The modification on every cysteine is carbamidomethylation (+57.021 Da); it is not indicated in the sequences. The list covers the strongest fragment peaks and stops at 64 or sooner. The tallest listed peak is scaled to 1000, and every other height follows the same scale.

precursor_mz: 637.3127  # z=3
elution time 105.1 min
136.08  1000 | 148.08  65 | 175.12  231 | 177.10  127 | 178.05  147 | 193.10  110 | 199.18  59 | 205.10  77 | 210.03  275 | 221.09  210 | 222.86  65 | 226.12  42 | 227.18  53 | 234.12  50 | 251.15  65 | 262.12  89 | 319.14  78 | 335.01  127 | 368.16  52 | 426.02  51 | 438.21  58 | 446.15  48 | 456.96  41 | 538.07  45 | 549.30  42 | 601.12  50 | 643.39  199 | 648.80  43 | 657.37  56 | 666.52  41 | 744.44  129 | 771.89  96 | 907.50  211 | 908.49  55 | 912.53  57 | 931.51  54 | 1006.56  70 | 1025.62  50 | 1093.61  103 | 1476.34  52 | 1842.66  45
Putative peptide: YGFGGFGMSVYTPKKDR - 0.99
PTMs: none
Formula: C88H128N22O24S
Calculated mass: 1908.9193 Da
Measured neutral mass: 1908.916 Da
Residues the ladder does not order: Y1-G2, G4-M8, P13-D16
What each peak is: 136.08 = imm(Y); 175.12 = y1; 177.10 = internal GF-CO; 193.10 = a2; 205.10 = internal GF; 221.09 = b2; 262.12 = internal GFG; 319.14 = internal GFGG; 368.16 = b3; 643.39 = y5; 744.44 = y6; 771.89 = y14^2; 907.50 = y7; 1006.56 = y8; 1093.61 = y9

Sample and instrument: The study covers Leishmania tarentolae and Trypanosoma cruzi cruzi. The proteins were cleaved with trypsin. These are HCD spectra acquired on Q Exactive.